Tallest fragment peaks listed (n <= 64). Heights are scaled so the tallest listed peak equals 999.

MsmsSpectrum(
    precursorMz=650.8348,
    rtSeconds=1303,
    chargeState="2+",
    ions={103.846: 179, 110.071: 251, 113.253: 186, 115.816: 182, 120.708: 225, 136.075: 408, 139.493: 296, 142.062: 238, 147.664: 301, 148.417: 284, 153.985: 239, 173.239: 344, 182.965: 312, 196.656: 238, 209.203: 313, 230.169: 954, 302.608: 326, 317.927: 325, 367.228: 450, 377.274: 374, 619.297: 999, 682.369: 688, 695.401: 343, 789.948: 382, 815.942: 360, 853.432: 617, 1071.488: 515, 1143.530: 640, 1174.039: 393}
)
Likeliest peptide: (tmt)-HLSDGNIC(cam)R
How sure: 0.90
Lower-ranked matches: -
Molecular formula: C50[13C]4H90N17[15N]O17S; Calculated monoisotopic mass: 1299.6557 Da; Precursor error: -0.5 ppm; Protein: AB hydrolase-1 domain-containing protein (BPHL, A0ABI7ZMW6); Position in protein: 218-226; Measured neutral mass: 1299.655 Da; Order not shown by the fragments: L2-D4, G5-N6, I7-R9
What each peak is: 110.071 is imm. H, 230.169 is intact tag, 367.228 is b(1), 619.297 is y(5), 682.369 is b(4), 853.432 is b(6)

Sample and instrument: Derived from Felis catus. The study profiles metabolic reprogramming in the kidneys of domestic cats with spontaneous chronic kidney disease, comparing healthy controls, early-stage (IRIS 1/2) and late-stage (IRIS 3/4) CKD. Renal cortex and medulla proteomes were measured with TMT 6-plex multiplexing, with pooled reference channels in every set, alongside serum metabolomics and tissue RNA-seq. Sample details: material: kidney cortex. The proteins underwent trypsin digestion. The measurements were made on Orbitrap Fusion Lumos.